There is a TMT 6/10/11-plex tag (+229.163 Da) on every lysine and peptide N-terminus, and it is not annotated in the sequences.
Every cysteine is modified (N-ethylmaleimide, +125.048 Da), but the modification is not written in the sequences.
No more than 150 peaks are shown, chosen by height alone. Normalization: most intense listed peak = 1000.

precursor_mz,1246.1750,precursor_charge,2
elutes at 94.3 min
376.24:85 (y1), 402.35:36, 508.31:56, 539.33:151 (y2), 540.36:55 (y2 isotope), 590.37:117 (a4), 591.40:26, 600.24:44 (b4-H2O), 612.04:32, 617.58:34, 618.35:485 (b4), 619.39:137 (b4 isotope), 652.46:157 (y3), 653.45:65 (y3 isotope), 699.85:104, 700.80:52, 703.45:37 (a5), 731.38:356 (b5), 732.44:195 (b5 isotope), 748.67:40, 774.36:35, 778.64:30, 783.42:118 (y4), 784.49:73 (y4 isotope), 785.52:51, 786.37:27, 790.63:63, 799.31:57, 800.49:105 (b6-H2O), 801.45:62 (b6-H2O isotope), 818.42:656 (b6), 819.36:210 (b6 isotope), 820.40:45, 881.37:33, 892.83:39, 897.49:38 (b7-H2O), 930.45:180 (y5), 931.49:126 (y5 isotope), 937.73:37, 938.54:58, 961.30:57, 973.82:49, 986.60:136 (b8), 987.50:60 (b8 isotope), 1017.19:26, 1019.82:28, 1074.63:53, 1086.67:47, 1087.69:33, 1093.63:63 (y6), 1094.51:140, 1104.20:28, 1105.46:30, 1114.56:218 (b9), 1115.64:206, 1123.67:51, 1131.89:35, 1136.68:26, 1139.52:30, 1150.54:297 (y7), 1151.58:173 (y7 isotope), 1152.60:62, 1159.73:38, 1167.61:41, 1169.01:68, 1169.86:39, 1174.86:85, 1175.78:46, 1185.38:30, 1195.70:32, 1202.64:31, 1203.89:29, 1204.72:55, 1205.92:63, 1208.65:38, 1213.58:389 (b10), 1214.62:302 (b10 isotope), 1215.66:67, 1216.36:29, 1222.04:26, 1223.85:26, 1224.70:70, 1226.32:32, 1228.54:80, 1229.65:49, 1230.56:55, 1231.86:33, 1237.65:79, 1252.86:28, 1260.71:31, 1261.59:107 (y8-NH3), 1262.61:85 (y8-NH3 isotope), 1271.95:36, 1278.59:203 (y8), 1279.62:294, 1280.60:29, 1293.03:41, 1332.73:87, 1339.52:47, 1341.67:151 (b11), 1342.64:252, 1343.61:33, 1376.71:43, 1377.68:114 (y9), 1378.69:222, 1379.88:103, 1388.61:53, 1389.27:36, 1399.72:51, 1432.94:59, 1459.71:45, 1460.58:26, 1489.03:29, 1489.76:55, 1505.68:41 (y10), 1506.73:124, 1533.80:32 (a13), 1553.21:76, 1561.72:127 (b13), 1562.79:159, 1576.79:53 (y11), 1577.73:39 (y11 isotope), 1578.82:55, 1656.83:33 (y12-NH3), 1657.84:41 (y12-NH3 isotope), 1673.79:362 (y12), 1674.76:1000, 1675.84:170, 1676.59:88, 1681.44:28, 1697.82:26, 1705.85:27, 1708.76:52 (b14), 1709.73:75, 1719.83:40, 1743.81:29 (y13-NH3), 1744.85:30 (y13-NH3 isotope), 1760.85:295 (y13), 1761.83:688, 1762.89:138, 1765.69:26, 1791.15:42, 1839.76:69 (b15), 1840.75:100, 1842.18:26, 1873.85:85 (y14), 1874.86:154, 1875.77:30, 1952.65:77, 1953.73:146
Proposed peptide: ATSEISPAQVQGYFMLYK [0.99]
Mods: only the fixed ones; Chemical formula: C109[13C]8H181N23[15N]2O32S; Cleavages seen: 14 of 17; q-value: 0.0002; Observed mass: 2490.335 Da; Stretches of unproven order: A1-E4

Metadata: The specimen is from Mus musculus. The enzyme used for digestion was trypsin. The instrument in this experiment was LTQ Orbitrap Velos; ions were fragmented by CID. Fragment m/z values are accurate only to about 0.5.